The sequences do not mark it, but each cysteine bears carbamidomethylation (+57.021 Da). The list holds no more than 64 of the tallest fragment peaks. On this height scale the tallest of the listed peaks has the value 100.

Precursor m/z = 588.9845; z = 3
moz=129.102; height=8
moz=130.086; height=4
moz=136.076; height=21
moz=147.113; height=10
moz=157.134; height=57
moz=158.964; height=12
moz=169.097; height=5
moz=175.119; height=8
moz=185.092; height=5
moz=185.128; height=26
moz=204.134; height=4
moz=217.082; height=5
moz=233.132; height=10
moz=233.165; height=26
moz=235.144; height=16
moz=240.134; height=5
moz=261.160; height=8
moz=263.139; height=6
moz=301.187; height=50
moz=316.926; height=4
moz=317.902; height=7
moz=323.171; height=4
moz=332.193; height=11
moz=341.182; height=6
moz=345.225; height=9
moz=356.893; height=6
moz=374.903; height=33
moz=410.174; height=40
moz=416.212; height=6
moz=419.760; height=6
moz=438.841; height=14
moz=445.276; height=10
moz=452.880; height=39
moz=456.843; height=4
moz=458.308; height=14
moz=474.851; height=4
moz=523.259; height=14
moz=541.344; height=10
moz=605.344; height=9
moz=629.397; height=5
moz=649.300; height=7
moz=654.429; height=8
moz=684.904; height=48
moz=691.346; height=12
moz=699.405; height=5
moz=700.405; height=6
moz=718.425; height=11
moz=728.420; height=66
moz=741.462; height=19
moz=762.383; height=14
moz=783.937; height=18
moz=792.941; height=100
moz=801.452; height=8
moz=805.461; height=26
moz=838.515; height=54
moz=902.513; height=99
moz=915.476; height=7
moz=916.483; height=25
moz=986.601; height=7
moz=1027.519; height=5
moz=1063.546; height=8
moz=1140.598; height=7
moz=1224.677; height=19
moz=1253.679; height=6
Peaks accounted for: 175.119 is y_1+ | 345.225 is y_3+ | 458.308 is y_4+ | 605.344 is y_5+ | 718.425 is y_6+ | 805.461 is y_7+ | 902.513 is y_8+ | 263.139 is b_2+ | 410.174 is b_3+ | 523.259 is b_4+ | 691.346 is b_6+ | 762.383 is b_7+ | 541.344 is y_5-CH4SO+ | 654.429 is y_6-CH4SO+ | 741.462 is y_7-CH4SO+ | 838.515 is y_8-CH4SO+ | 1224.677 is y_12-H2O+ | 235.144 is a_2+ | 240.134 is internal PAA | 341.182 is internal PAAT | 136.076 is immonium Y
Best candidate: YVM[Oxidation]IPAATPSLM[Oxidation]IGLR, 0.99
Formula: C79H133N19O22S2 | Precursor error: +0.2 ppm | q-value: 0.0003 | Taxon: Nitrososphaera viennensis | Precursor neutral mass: 1763.932 Da | Order taken from the database: Y1-V2, P5-A6, G14-L15

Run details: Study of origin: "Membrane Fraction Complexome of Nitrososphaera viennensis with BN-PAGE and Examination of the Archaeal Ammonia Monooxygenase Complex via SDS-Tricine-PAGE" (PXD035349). The sample originates from Nitrososphaera viennensis EN76. The sample: strain: EN76; material: membrane fraction; medium: freshwater medium with ammonium chloride and pyruvate; setting: continuous bioreactor culture; extract: n-dodecyl-beta-D-maltoside solubilised membrane proteins, gel bands. The digestion used trypsin. The data come from Q Exactive HF. The peak lists were processed by MaxQuant, which moves fragments of known charge to their 1+ m/z.